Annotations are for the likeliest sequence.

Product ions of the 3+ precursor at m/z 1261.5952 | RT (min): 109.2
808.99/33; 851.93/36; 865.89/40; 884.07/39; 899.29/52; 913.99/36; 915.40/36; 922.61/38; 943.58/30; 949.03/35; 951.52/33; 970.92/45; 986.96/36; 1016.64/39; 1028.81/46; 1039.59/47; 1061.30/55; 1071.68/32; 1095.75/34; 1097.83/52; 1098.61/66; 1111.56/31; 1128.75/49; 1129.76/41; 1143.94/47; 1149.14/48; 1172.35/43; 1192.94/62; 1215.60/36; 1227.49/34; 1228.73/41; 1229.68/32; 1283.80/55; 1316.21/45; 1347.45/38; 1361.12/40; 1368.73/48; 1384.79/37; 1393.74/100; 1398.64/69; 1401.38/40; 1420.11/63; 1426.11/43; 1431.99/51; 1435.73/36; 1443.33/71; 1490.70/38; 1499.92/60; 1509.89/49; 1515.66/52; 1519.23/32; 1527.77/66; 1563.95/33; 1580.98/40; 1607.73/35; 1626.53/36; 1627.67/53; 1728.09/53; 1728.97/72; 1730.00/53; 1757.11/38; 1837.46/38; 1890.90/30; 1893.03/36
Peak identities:
y13	1398.64
y14	1527.77
y12	1283.80
y16	1728.09
y8 or b9	899.29
b14	1515.66
y10	1097.83
b21^2+	1128.75
b19^2+	1028.81
y18^2+	970.92
y17^2+	913.99
b15^2+	808.99
Proposed peptide: AGPNELDDSDHHVKTLINVTVEDGEVVIVDEHGDD, 0.90
PTMs: none
Formula: C159H248N44O63
Error: +2.2 ppm
Intensity explained: 21%
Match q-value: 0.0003
Protein match: HGPRTase-like protein 1 (HVO_1072, D4GVR1)
Location: 154-188
Taxon: Haloferax volcanii
Measured neutral mass: 3781.764 Da
Order not fixed by the main ion series: A1-K14, T20-V21, G24-E25, V26-D35

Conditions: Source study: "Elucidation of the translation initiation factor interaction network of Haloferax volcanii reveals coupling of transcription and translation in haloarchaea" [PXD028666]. The sample was sourced from Haloferax volcanii. The study maps the protein-protein interaction network of archaeal translation initiation factors and RNA polymerase subunits in Haloferax volcanii. N-terminally His6-tagged baits were overproduced in deletion or wild-type strains, affinity isolated under high salt, and co-isolated proteins identified by LC-MS/MS, with DHFR-overproducing and empty-vector strains as negative controls, in three biological replicates. Conditions of this sample: material: cytoplasmic extract, nickel affinity eluate; extract: His6-tag co-affinity isolation, tryptic digest. The enzyme used for digestion was trypsin. Measured on LTQ Orbitrap Velos (CID). Fragment tolerance: 0.5 m/z.